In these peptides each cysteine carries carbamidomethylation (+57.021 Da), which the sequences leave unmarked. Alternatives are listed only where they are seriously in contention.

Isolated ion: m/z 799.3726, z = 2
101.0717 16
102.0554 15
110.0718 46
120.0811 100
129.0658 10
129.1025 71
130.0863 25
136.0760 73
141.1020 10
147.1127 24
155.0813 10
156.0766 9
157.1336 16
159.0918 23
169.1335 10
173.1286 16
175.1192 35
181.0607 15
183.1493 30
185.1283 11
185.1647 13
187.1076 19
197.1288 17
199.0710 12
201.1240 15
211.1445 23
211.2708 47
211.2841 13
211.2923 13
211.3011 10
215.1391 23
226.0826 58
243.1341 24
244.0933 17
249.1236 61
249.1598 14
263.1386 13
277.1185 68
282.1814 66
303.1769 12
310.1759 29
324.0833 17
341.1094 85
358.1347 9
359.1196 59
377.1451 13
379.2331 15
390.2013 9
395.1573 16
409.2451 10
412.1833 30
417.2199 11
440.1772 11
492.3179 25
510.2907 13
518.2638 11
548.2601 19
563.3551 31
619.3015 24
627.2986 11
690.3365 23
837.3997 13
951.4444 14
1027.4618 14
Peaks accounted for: 147.1127 (y_1) | 310.1759 (y_2) | 409.2451 (y_3) | 510.2907 (y_4) | 1027.4618 (y_8) | 244.0933 (b_2) | 359.1196 (b_3) | 129.1025 (y_1-H2O) | 130.0863 (y_1-NH3) | 226.0826 (b_2-H2O) | 341.1094 (b_3-H2O) | 440.1772 (b_4-H2O) | 102.0554 (a_1) | 136.0760 (immonium Y) | 159.0918 (immonium W)
Likeliest peptide: ENDVLGNCWTVYK [99%]
Molecular formula: C70H104N18O23S
Precursor error: +4.0 ppm
Matched intensity: 33%
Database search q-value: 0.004
Measured neutral mass: 1596.731 Da
Order not fixed by the main ion series: E1-N2, V4-L5, G6-W9

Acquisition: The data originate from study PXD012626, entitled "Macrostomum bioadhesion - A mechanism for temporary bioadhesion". The sample analysed here came from Macrostomum lignano. Sample conditions: strain: DV1. The sample was digested using trypsin. Fragmentation: HCD; instrument: Q Exactive.